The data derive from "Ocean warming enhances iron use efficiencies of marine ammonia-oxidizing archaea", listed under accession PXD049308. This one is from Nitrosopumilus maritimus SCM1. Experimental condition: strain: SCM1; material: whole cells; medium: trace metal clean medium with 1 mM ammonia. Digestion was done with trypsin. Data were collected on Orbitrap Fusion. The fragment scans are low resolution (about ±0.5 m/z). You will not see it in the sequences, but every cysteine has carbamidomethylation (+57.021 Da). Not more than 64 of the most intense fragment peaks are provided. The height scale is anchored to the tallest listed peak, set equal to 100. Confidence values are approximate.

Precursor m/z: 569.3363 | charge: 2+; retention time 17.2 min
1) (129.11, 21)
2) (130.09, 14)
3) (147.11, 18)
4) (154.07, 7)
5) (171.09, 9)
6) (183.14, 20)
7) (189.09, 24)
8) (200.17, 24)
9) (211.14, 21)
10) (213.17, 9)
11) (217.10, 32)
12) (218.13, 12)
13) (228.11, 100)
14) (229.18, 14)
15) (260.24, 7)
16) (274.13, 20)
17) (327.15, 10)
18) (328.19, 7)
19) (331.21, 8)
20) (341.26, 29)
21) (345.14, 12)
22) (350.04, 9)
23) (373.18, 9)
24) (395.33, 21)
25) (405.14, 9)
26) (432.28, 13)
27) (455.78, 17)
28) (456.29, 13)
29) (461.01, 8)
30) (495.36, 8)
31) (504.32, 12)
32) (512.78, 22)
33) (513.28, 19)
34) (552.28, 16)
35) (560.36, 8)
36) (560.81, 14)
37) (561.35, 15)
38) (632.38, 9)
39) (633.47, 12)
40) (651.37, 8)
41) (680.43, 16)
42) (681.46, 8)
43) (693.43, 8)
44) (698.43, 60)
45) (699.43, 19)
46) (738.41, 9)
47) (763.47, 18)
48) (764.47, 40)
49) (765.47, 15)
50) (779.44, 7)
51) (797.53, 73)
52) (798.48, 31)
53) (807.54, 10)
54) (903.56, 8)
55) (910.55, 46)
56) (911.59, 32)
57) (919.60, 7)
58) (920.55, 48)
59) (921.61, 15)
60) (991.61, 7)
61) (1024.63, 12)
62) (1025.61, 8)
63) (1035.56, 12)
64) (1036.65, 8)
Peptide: LNLVEHTLAK [0.98]
Mods: none | Chemical formula: C51H88N14O15 | Calculated mass: 1136.6554 Da | Precursor error: +2.4 ppm | Bond coverage: 8 of 9 | Species: Nitrosopumilus maritimus | Neutral mass: 1136.658 Da | Order not shown by the fragments: E5-H6
Peaks accounted for:
1) (129.11, 21) [y1-H2O]
2) (130.09, 14) [unassigned]
3) (147.11, 18) [y1]
4) (154.07, 7) [unassigned]
5) (171.09, 9) [unassigned]
6) (183.14, 20) [unassigned]
7) (189.09, 24) [unassigned]
8) (200.17, 24) [a2 or y2-H2O]
9) (211.14, 21) [b2-NH3]
10) (213.17, 9) [unassigned]
11) (217.10, 32) [unassigned]
12) (218.13, 12) [y2]
13) (228.11, 100) [b2]
14) (229.18, 14) [unassigned]
15) (260.24, 7) [unassigned]
16) (274.13, 20) [unassigned]
17) (327.15, 10) [unassigned]
18) (328.19, 7) [unassigned]
19) (331.21, 8) [y3]
20) (341.26, 29) [b3]
21) (345.14, 12) [unassigned]
22) (350.04, 9) [unassigned]
23) (373.18, 9) [unassigned]
24) (395.33, 21) [unassigned]
25) (405.14, 9) [unassigned]
26) (432.28, 13) [y4]
27) (455.78, 17) [y8++]
28) (456.29, 13) [unassigned]
29) (461.01, 8) [b8++]
30) (495.36, 8) [unassigned]
31) (504.32, 12) [unassigned]
32) (512.78, 22) [y9++]
33) (513.28, 19) [unassigned]
34) (552.28, 16) [b5-NH3 or y5-NH3]
35) (560.36, 8) [precursor-H2O++]
36) (560.81, 14) [unassigned]
37) (561.35, 15) [unassigned]
38) (632.38, 9) [unassigned]
39) (633.47, 12) [unassigned]
40) (651.37, 8) [unassigned]
41) (680.43, 16) [y6-H2O]
42) (681.46, 8) [unassigned]
43) (693.43, 8) [unassigned]
44) (698.43, 60) [y6]
45) (699.43, 19) [y6 13C]
46) (738.41, 9) [unassigned]
47) (763.47, 18) [unassigned]
48) (764.47, 40) [unassigned]
49) (765.47, 15) [unassigned]
50) (779.44, 7) [unassigned]
51) (797.53, 73) [y7]
52) (798.48, 31) [y7 13C]
53) (807.54, 10) [b7]
54) (903.56, 8) [b8-NH3]
55) (910.55, 46) [y8]
56) (911.59, 32) [y8 13C]
57) (919.60, 7) [unassigned]
58) (920.55, 48) [b8]
59) (921.61, 15) [b8 13C]
60) (991.61, 7) [b9]
61) (1024.63, 12) [y9]
62) (1025.61, 8) [y9 13C]
63) (1035.56, 12) [unassigned]
64) (1036.65, 8) [unassigned]